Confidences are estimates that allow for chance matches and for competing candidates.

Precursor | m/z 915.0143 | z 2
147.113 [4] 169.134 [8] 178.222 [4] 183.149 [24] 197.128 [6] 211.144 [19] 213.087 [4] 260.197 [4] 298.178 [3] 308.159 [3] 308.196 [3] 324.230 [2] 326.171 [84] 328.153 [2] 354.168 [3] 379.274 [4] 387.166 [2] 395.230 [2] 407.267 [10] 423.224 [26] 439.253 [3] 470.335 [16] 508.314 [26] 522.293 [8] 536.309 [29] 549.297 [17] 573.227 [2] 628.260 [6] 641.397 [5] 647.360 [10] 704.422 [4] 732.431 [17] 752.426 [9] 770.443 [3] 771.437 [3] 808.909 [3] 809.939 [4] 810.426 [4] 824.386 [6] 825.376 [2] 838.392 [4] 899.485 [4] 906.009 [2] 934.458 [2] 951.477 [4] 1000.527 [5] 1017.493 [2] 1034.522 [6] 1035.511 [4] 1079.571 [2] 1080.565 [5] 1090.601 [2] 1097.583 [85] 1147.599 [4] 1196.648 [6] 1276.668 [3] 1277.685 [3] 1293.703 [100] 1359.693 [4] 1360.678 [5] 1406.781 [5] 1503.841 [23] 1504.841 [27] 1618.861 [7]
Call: PLDPLPVPTEEGNPLLK (very likely)
Modified residues: none; Cleavages seen: 13 of 16; Observed mass: 1828.014 Da; Peptide ends: one end was not made by the enzyme; Residues the ladder does not order: P1-L2, G12-N13, P14-L15
Ions assigned: 147.113 is y1 | 260.197 is y2 | 470.335 is y4 | 641.397 is y6 | 770.443 is y7 | 899.485 is y8 | 1000.527 is y9 | 1097.583 is y10 | 549.297 is y10++ | 1196.648 is y11 | 1293.703 is y12 | 647.360 is y12++ | 1406.781 is y13 | 1503.841 is y14 | 752.426 is y14++ | 1618.861 is y15 | 809.939 is y15++ | 211.144 is b2 | 326.171 is b3 | 423.224 is b4 | 536.309 is b5 | 732.431 is b7 | 1359.693 is b13 | 1079.571 is y10-H2O | 1080.565 is y10-NH3 | 1276.668 is y12-NH3 | 308.159 is b3-H2O | 183.149 is a2 | 298.178 is a3 | 395.230 is a4 | 508.314 is a5 | 906.009 is prec-H2O++ | 169.134 is internal-PV-CO | 197.128 is internal-PV | 213.087 is internal-DP | 308.196 is internal-PLP | 324.230 is internal-PLL | 328.153 is internal-PTE | 407.267 is internal-PLPV | 439.253 is internal-LDPL | 628.260 is internal-PTEEGN | 1504.841 is y14 13C

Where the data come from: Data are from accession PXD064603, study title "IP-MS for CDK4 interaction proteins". This sample is of Homo sapiens origin. Flag immunoprecipitation-mass spectrometry was used to find proteins that interact with CDK4, seeking deubiquitinases that control CDK4 stability. HEK-293T cells were transfected with Flag-tagged CDK4 or an empty Flag vector and the anti-Flag pull-downs were compared. Sample details: strain: HEK-293T; material: cells; genotype: Flag-CDK4 overexpression; treatment: anti-Flag immunoprecipitation; time: 48 h after transfection; extract: Flag M2-agarose pull-down, SDS-PAGE. The digesting enzyme was trypsin. Spectra from Orbitrap Fusion Lumos, fragmentation method HCD.